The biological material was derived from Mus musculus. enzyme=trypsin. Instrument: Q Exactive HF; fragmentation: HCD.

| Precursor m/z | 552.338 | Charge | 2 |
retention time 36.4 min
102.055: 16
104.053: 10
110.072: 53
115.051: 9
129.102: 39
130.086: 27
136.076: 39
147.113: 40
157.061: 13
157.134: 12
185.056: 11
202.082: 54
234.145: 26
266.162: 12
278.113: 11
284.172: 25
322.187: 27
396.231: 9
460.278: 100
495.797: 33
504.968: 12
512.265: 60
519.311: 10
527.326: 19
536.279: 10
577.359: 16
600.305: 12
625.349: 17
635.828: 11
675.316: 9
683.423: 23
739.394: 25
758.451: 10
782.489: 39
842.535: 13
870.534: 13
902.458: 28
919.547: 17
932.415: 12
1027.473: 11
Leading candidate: LAHVRPPVSK
Probability correct: 99%
Could also be: none
Modifications: none | Molecular formula: C50H86N16O12 | Cleavages seen: 7 of 9 | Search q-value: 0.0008 | Protein match: ATP-dependent 6-phosphofructokinase, muscle type (Pfkm, P47857) | Position in protein: 388-397 | Neutral mass: 1102.661 Da | Cleavage: one end was not made by the enzyme | Order not shown by the fragments: P6-V8
Peak identities: 147.11 y1, 234.15 y2, 527.33 y5, 683.42 y6, 782.49 y7, 919.55 y8, 460.28 y8++, 495.80 y9++, 322.19 b3, 577.36 b5, 870.53 b8, 129.10 y1-H2O, 130.09 y1-NH3, 157.13 a2, 842.54 a8, 110.07 imm(H)